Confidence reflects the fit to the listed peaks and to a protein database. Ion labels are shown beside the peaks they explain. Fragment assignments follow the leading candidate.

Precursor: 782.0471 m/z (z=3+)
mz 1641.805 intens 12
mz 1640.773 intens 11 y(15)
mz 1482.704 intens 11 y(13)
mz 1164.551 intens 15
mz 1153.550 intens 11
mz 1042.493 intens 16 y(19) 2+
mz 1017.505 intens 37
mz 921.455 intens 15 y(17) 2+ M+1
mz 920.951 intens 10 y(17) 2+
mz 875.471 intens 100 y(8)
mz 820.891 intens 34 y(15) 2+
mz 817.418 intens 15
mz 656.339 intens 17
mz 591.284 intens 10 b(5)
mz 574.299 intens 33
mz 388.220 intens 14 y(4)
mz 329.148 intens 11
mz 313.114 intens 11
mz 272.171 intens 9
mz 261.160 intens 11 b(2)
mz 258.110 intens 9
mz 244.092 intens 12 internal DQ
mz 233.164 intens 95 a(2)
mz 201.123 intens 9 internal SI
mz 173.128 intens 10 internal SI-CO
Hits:
1. FIDQSISANTNYDPSRFPSGK | 0.90
Modifications: none
Formula: C103H154N28O35
Intensity explained: 67%
Backbone bonds with an ion: 7 of 20
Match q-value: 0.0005
Measured neutral mass: 2343.119 Da
Probable second peptide in the scan: AADAAFAEWGQTTPK/2 at m/z 782.38, with b(3) 258.110, b(4) 329.148, y(7) 817.418, y(9) 1017.505

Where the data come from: Digestion: trypsin. Fragment spectra were generated by HCD and measured on Q Exactive.